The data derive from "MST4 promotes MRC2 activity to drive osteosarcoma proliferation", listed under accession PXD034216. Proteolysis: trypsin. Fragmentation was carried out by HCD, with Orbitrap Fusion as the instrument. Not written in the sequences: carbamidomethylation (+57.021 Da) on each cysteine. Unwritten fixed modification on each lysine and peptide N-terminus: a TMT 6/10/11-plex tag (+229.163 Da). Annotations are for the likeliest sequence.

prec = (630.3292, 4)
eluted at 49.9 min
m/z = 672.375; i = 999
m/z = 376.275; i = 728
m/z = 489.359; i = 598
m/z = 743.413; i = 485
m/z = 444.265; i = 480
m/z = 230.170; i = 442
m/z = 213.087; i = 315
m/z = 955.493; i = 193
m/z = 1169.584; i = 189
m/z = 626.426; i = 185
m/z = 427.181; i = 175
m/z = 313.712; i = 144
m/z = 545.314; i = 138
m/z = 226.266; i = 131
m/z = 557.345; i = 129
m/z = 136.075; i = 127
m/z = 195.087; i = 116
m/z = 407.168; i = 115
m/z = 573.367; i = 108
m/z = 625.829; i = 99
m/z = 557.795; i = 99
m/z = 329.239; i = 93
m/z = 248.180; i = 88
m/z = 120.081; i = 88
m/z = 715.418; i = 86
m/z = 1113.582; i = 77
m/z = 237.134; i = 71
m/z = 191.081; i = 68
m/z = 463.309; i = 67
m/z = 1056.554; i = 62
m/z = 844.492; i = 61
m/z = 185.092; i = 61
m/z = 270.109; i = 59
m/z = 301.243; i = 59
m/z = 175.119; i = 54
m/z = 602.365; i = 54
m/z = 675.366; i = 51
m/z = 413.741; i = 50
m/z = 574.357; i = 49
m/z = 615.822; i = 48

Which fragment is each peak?
376.275 is y1 +K, 489.359 is y2 +L, 626.426 is y3 +H, 313.712 is y3²⁺, 844.492 is y4 +W[Dioxidation], 1056.554 is y6 +PD, 1113.582 is y7 +G, 625.829 is y8²⁺ +H, 675.366 is y9²⁺ +V, 329.239 is b1 +V, 444.265 is b2 +D, 557.345 is b3 +I, 672.375 is b4 +D, 743.413 is b5 +A, 955.493 is b7 +PD, 1169.584 is b9 +VD, 301.243 is a1, 715.418 is a5, 185.092 is int PD-CO, 195.087 is int HG, 213.087 is int PD, 237.134 is int VH, 270.109 is int GPD, 407.168 is int HGPD, 427.181 is int PDVD, 230.170 is intact tag

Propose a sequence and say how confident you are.
VDIDAPDVDVHGPDW[Dioxidation]HLK - 0.90

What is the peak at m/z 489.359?
It is y2 at m/z 489.359: the last 2 residues (LK), charge 1+.